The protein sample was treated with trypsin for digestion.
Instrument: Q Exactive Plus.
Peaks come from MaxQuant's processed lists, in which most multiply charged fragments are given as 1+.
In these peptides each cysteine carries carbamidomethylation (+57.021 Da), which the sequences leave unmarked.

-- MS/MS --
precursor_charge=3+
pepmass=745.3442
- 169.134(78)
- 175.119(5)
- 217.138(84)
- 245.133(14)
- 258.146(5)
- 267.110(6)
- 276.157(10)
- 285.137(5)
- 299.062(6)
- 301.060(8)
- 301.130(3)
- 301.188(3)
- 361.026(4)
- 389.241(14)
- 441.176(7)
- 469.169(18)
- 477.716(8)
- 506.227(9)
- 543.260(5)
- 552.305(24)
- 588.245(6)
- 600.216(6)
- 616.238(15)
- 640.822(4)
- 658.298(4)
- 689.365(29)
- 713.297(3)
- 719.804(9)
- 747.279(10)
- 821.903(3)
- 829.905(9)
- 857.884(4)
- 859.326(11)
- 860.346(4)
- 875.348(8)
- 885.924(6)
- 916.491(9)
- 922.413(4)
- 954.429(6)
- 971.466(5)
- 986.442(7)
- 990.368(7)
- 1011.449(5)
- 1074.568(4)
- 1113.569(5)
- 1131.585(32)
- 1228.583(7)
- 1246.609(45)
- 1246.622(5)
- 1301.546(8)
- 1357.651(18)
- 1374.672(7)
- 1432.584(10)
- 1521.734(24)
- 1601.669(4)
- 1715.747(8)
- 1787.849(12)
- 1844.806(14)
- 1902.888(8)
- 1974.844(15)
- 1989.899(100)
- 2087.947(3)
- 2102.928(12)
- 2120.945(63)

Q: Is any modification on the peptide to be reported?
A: Yep: deamidation on N9.

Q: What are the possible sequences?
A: IMSDEHFQN(deam)GGTNIHYLEK
Probability correct: 99%

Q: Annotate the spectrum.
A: 1989.899 -> y(17); 217.138 -> a(2); 2120.945 -> y(18); 1246.609 -> y(11); 1131.585 -> y(10); 689.365 -> y(5); 1521.734 -> y(13); 552.305 -> y(4); 469.169 -> int(SDEH); 1357.651 -> y(12)-NH3; 389.241 -> y(3); 245.133 -> b(2); 1787.849 -> y(15); 2102.928 -> y(18)-H2O; 276.157 -> y(2); 1432.584 -> b(13); 829.905 -> y(14)++; 916.491 -> y(7); 1902.888 -> y(16); 986.442 -> y(17)-H2O++; 1374.672 -> y(12); 267.110 -> int(EH); 285.137 -> int(HF); 543.260 -> int(HYLE); 1113.569 -> y(10)-H2O; 258.146 -> y(2)-H2O; 1074.568 -> y(9); 713.297 -> b(6); 301.130 -> int(HY)

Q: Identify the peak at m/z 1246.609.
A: m/z 1246.609 is assigned as y(11), that is, the last 11 residues (NGGTNIHYLEK), charge 1+.

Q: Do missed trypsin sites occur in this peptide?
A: None.

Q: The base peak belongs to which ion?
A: At m/z 1989.899 the ion is y(17), which denotes the last 17 residues (SDEHFQNGGTNIHYLEK), charge 1+.